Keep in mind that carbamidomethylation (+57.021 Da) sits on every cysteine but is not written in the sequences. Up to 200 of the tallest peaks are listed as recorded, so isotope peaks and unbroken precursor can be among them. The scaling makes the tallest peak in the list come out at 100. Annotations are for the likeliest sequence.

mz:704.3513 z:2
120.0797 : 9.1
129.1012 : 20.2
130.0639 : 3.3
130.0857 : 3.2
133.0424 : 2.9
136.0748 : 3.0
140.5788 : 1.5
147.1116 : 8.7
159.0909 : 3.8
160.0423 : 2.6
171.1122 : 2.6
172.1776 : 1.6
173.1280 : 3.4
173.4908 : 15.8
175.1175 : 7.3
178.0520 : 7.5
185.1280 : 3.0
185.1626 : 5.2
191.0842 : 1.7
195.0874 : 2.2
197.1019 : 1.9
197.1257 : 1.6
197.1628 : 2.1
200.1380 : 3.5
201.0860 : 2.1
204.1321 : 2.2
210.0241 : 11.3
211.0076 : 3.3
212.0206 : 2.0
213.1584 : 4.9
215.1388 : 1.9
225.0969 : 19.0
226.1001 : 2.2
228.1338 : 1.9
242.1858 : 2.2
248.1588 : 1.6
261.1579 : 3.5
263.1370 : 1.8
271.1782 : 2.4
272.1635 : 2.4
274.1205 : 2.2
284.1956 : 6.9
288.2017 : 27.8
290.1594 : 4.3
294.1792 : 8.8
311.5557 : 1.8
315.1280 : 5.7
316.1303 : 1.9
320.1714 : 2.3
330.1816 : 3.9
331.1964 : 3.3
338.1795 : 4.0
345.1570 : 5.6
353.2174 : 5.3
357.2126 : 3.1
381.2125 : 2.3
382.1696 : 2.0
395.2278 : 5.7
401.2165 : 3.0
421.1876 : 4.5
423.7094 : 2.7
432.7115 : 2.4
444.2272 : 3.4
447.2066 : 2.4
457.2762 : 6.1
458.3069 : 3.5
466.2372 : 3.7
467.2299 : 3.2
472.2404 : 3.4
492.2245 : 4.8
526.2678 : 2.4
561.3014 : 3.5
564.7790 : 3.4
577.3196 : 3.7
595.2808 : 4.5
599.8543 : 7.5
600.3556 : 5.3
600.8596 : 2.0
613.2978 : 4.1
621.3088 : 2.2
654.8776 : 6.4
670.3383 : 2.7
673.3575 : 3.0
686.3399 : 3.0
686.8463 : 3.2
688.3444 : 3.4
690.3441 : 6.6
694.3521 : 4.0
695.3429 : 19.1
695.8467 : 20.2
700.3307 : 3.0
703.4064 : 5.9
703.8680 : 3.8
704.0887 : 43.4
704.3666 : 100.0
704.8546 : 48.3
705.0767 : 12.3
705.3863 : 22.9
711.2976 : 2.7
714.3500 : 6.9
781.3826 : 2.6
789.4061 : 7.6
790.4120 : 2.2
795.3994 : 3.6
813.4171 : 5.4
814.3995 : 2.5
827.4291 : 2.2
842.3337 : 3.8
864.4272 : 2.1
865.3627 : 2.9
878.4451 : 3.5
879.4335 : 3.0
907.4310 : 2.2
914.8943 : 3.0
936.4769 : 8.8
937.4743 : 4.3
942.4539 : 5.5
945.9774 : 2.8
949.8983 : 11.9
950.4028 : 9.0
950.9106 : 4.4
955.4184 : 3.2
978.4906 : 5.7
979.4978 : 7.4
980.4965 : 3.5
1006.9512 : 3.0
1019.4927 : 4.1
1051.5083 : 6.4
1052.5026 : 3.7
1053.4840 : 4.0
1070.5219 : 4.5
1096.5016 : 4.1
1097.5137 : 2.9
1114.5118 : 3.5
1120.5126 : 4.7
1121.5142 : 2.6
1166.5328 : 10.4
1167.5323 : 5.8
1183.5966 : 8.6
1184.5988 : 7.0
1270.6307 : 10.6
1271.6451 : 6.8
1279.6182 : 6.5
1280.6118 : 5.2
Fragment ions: 147.11 = y1 +K; 294.18 = y2 +F; 395.23 = y3 +T; 526.27 = y4 +M; 613.30 = y5 +S; 714.35 = y6 +T; 813.42 = y7 +V; 942.45 = y8 +E; 1070.52 = y9 +Q; 1183.60 = y10 +L; 1270.63 = y11 +S; 225.10 = b2 +HS; 338.18 = b3 +L; 466.24 = b4 +Q; 595.28 = b5 +E; 694.35 = b6 +V; 795.40 = b7 +T; 1114.51 = b10 +SMT; 129.10 = y1-H2O; 130.09 = y1-NH3; 1053.48 = y9-NH3; 320.17 = b3-H2O; 864.43 = b8-H2O; 432.71 = b8-H2O 2+; 1096.50 = b10-H2O; 197.10 = a2; 695.34 = precursor-H2O 2+; 120.08 = imm(F); 226.10 = b2 M+1; 695.85 = precursor-H2O 2+ M+1; 1097.51 = b10-H2O M+1; 1184.60 = y10 M+1; 1271.65 = y11 M+1
First choice: HSLQEVTSMTFK
ID confidence: high, 99%
Competing matches: none
Share of listed intensity explained: 25%
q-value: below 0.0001
Source protein: Phosphatidylinositol 3,4,5-trisphosphate 5-phosphatase 1 (Inpp5d, Q9ES52)
Organism: Mus musculus
Residues the ladder does not order: none

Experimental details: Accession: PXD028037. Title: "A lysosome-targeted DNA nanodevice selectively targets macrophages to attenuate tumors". Sample from Mus musculus. The digesting enzyme was trypsin. The fragmentation method was HCD, and the measurements were made on Orbitrap Fusion Lumos.